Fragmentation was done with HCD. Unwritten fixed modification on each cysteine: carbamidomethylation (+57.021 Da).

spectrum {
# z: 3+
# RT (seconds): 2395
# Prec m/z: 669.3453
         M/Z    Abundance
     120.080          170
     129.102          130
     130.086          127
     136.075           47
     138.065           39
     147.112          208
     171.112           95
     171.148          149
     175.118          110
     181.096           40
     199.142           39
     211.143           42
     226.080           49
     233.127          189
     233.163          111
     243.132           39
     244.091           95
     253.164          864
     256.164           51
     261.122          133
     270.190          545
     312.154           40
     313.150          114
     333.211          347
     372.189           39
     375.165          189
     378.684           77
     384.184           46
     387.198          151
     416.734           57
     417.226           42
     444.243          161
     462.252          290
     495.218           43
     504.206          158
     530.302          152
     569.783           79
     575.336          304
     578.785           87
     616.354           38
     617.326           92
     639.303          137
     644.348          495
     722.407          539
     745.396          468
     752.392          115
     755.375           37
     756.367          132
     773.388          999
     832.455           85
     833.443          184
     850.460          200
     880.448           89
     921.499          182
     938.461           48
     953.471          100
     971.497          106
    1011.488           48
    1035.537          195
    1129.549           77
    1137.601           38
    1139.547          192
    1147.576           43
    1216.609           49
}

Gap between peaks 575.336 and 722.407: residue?
The residue matching the gap of 147.071 is phenylalanine (F), residue mass 147.068.

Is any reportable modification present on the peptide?
No, nothing to report.

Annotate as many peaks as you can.
147.11 [y1 +K]; 333.21 [y3 +SV]; 462.25 [y4 +E]; 575.34 [y5 +L]; 722.41 [y6 +F]; 850.46 [y7 +Q]; 921.50 [y8 +A]; 1035.54 [y9 +N]; 617.33 [y11^2+ +PT]; 270.19 [b2 +LR]; 530.30 [b4 +PY]; 644.35 [b5 +N]; 773.39 [b6 +E]; 387.20 [b6^2+]; 971.50 [b8 +PT]; 578.79 [b10^2+ +NA]; 129.10 [y1-H2O]; 130.09 [y1-NH3]; 444.24 [y4-H2O]; 832.46 [y7-H2O]; 833.44 [y7-NH3]; 416.73 [y7-H2O^2+]; 417.23 [y7-NH3^2+]; 1216.61 [y11-NH3]; 938.46 [y16-NH3^2+]; 253.16 [b2-NH3]; 175.12 [b3-H2O^2+]; 755.38 [b6-H2O]; 756.37 [b6-NH3]; 378.68 [b6-NH3^2+]; 953.47 [b8-H2O]; 1139.55 [b10-NH3]; 569.78 [b10-H2O^2+]; 616.35 [a5]; 745.40 [a6]; 226.08 [internal-NE-H2O]; 233.13 [internal-PY-CO]; 243.13 [internal-LE]; 244.09 [internal-NE]; 261.12 [internal-PY]; 313.15 [internal-PTN]; 375.17 [internal-PYN]; 384.18 [internal-PTNA]; 504.21 [internal-PYNE]; 120.08 [imm F]; 136.08 [imm Y]

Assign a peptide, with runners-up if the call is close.
1. LRPYNEPTNAQFLESVK: 0.99

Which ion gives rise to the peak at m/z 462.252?
At m/z 462.252 the ion is y4, which denotes the last 4 residues (ESVK), charge 1+.

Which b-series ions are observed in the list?
b2, b4, b5, b6, b8 and b10.

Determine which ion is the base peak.
The signal at m/z 773.388 corresponds to b6, namely the first 6 residues (LRPYNE), charge 1+.